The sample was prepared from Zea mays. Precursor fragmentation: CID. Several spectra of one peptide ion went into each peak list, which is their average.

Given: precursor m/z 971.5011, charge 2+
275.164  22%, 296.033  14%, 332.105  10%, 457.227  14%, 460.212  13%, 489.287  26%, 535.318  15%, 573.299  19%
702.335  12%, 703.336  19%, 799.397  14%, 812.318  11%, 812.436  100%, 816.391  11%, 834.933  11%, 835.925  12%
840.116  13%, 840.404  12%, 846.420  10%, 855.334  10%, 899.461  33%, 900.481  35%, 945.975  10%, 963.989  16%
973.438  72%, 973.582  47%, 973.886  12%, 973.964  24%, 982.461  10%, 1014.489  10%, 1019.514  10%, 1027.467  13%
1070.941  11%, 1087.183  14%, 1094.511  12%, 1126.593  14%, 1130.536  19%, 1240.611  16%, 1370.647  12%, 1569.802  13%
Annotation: {"275.16": "y2", "460.21": "b5", "489.29": "y4", "573.30": "b6", "702.34": "b7", "812.44": "y7", "816.39": "b8", "834.93": "y15++", "899.46": "y8", "1126.59": "y10", "1130.54": "b11", "1240.61": "y11", "1569.80": "y14"}
Possible sequences:
1. MAAVSIENNLSPPETLQK (very strong)
PTMs: none; Matched intensity: 40%; Bond coverage: 10 of 17; Residues the ladder does not order: M1-A3, N9-L10, P12-E14, T15-L16, Q17-K18